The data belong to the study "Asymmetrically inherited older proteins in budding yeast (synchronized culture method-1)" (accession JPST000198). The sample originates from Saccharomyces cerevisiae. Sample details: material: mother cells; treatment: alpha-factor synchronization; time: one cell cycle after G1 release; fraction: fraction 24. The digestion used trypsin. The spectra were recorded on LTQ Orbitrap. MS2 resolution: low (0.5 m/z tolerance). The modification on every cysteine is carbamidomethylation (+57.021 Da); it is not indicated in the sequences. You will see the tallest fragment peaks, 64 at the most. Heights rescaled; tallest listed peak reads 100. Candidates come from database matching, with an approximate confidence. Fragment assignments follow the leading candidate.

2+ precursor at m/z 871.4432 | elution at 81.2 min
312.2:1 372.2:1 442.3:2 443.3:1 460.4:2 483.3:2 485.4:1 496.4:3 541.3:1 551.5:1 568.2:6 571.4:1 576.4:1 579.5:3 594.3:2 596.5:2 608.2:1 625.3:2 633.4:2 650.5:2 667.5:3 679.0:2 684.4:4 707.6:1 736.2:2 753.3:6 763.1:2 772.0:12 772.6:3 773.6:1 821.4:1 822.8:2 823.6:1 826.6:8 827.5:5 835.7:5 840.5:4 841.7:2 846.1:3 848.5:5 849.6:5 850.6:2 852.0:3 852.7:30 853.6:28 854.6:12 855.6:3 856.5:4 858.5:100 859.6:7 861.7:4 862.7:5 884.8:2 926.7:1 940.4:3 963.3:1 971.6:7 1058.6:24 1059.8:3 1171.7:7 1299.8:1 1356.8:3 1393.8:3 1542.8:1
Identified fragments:
y4 496.4
y5 +H 633.4
y7 +PQ 858.5
y8 +I 971.6
y9 +S 1058.6
y10 +I 1171.7
y11(2+) +Q 650.5
y12 +G 1356.8
y12(2+) 679.0
y13(2+) +W 772.0
b5 571.4
b6 +I 684.4
b12 1393.8
y7-18 840.5
b6-17 667.5
a8 856.5
prec-18(2+) 862.7
y7 isotope 859.6
y9 isotope 1059.8
Peptide candidates:
  AQWGQISIPQHFSSR, 99%
Modifications: none; Bond coverage: 10 of 14; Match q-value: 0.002; From protein: Methylenetetrahydrofolate reductase 2 (MET13, P53128); Species: Saccharomyces cerevisiae; Observed mass: 1740.872 Da; Residues whose order the peaks leave open: A1-Q2, P9-Q10, S13-R15